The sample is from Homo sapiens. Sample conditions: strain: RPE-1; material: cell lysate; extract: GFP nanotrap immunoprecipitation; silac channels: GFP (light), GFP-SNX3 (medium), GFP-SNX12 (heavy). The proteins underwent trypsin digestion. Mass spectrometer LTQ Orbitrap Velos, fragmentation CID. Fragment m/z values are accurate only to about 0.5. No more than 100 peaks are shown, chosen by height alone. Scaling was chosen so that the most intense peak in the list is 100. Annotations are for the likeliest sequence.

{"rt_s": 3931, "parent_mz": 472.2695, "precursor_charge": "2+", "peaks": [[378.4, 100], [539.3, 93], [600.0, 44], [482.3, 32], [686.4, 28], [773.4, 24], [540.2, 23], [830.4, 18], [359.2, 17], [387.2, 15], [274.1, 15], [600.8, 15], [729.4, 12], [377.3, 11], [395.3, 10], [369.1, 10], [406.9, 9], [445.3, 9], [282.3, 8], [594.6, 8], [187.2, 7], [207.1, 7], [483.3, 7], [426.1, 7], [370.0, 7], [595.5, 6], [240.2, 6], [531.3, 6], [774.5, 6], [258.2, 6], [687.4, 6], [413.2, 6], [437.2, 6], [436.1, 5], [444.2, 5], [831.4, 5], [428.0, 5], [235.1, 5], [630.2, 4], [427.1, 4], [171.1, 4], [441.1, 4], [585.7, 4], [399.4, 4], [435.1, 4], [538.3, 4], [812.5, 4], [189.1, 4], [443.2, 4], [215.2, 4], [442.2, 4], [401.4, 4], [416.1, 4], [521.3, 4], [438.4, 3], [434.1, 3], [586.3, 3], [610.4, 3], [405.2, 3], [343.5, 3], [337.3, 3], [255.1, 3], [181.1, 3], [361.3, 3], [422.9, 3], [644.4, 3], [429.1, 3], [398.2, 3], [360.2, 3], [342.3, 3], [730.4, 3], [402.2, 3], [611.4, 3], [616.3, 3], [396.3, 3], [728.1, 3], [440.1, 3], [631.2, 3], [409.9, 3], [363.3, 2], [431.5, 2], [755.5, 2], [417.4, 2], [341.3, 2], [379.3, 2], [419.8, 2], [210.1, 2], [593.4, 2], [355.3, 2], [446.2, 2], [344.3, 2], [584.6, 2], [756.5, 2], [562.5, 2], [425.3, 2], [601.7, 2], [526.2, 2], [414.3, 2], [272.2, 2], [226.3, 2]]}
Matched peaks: 181.1 y1, 282.3 y2, 395.3 y3, 482.3 y4, 539.3 y5, 686.4 y6, 773.4 y7, 830.4 y8, 171.1 b2, 258.2 b3, 405.2 b4, 406.9 y8-H2O(2+), 444.2 b5-H2O, 387.2 y7(2+) or b4-H2O, 396.3 y3 iso1, 483.3 y4 iso1, 540.2 y5 iso1, 687.4 y6 iso1, 774.5 y7 iso1, 831.4 y8 iso1
Peptide matches: {"LGSFGSITR(+6.02)": "99%"}
Modifications: a heavy SILAC label on R9
Elemental formula: C35[13C]6H68N12O13
Calculated mass: 942.5230 Da
Error: +1.5 ppm
Intensity explained: 39%
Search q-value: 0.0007
Species: Homo sapiens
Neutral mass: 942.524 Da
Order not fixed by the main ion series: none